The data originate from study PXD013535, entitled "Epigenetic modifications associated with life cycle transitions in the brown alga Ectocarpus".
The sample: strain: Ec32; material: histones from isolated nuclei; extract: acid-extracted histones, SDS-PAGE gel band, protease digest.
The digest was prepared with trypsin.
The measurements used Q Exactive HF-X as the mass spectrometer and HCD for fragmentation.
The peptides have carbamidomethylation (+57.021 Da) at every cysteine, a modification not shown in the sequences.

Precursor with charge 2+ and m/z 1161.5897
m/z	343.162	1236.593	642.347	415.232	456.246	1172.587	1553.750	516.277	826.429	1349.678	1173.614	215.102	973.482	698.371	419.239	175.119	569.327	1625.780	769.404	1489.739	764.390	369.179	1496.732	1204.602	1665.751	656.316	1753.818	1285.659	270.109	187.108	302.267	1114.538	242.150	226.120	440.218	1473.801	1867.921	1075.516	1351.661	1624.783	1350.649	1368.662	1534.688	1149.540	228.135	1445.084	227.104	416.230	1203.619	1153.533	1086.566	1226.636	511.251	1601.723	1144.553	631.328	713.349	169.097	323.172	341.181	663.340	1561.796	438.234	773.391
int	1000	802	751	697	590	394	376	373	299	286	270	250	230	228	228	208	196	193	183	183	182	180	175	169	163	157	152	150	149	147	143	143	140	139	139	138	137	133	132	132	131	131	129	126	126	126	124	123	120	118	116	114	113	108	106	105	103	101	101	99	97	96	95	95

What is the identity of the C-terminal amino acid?
Lysine, written K.

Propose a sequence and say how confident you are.
DVQILEAGFLPDM(+15.99)ITFTPNGK [fairly confident, 95%]

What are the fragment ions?
mz,ion
187.108,a2
215.102,b2
228.135,int(VQ)
242.150,int(QI)
343.162,b3
415.232,y4
438.234,b4-H2O
456.246,b4
516.277,y5
569.327,b5
663.340,y6
698.371,b6
764.390,y7
769.404,b7
826.429,b8
973.482,b9
1086.566,b10
1172.587,y11-CH4SO
1236.593,y11
1349.678,y12
1496.732,y13
1553.750,y14
1624.783,y15
1625.780,y15+i
1753.818,y16

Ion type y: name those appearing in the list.
y4, y5, y6, y7, y11, y12, y13, y14, y15 and y16.

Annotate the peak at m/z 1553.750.
The ion y14 gives the peak at m/z 1553.750; it corresponds to the last 14 residues (GFLPDMITFTPNGK), charge 1+.

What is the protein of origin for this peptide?
Alkaline phosphatase (Esi_0016_0048, D7FLI4), residues 107 to 127.

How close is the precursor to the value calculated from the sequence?
m/z (calc) = 1161.5879; error = +1.5 ppm.